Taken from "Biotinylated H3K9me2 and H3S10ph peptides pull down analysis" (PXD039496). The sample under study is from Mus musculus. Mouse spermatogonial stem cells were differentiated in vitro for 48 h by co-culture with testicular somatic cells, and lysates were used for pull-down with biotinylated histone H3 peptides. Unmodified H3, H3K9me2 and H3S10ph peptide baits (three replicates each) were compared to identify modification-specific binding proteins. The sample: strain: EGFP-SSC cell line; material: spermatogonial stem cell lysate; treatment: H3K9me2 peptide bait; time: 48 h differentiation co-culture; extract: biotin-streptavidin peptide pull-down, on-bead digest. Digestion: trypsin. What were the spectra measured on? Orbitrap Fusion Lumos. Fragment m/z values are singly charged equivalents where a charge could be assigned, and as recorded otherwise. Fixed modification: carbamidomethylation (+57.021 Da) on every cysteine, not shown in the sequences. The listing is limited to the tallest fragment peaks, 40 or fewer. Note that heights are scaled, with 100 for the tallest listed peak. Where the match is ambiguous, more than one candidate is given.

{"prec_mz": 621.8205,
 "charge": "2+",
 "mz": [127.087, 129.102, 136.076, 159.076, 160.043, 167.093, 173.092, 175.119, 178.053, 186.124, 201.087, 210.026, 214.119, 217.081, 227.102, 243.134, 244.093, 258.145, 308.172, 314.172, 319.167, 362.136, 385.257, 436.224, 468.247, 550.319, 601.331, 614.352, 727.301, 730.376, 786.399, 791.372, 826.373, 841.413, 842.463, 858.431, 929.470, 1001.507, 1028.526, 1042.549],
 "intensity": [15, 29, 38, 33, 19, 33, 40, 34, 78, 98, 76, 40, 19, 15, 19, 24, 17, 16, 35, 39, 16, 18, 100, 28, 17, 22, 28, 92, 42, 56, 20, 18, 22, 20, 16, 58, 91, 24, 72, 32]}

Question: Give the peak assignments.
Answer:
- y1 +R, 175.12
- y3 +PL, 385.26
- y5 +TD, 601.33
- y6 +E, 730.38
- y7 +Q, 858.43
- y8 +A, 929.47
- y9 +L, 1042.55
- b2 +AE, 201.09
- b3 +L, 314.17
- y7-17, 841.41
- a2, 173.09

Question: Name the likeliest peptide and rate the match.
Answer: AELAQETDPLR
Confidence: confident

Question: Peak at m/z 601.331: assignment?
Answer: m/z 601.331 is assigned as y5, that is, the last 5 residues (TDPLR), charge 1+.

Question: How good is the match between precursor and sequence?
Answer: Against the calculated m/z of 621.8199, the error is +1.0 ppm.